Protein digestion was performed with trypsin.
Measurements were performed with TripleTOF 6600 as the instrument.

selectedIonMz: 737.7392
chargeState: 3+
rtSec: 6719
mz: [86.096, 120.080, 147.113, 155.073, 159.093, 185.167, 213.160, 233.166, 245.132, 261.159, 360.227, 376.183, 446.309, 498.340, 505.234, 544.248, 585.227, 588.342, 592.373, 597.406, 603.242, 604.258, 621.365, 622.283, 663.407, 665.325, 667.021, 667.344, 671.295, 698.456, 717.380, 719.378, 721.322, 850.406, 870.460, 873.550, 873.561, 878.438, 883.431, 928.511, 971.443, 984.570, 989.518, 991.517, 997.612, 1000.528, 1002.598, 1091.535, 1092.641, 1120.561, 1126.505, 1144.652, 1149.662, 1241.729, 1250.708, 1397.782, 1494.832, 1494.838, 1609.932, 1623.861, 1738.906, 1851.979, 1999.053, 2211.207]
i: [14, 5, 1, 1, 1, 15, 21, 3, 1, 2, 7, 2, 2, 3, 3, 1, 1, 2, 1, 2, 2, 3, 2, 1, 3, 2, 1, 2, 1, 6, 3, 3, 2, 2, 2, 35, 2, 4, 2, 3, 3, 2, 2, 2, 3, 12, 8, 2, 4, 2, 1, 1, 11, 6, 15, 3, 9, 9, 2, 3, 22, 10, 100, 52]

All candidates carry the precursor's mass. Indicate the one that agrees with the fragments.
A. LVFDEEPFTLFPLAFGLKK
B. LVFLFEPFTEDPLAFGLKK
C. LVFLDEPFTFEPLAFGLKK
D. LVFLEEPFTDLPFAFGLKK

Answer C: LVFLDEPFTFEPLAFGLKK. Number of matched b and y ions: 8 for A, 9 for B, 17 for C and 8 for D.

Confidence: 0.99
Peaks accounted for:
1999.053 → y17
2211.207 → p
873.550 → y8
1738.906 → y15
213.160 → b2
1250.708 → y11
185.167 → a2
86.096 → imm. L/I
1149.662 → y10
1851.979 → y16
1494.838 → y13
1002.598 → y9
360.227 → b3
120.080 → imm. F
1623.861 → y14
1397.782 → y12
663.407 → y6
717.380 → b6
233.166 → FL-28 internal
376.183 → FLD internal
991.517 → y17-17^2
984.570 → y9-18
261.159 → FL internal
588.342 → b5
622.283 → PFTFE internal
592.373 → y5
667.021 → y17^3
147.113 → y1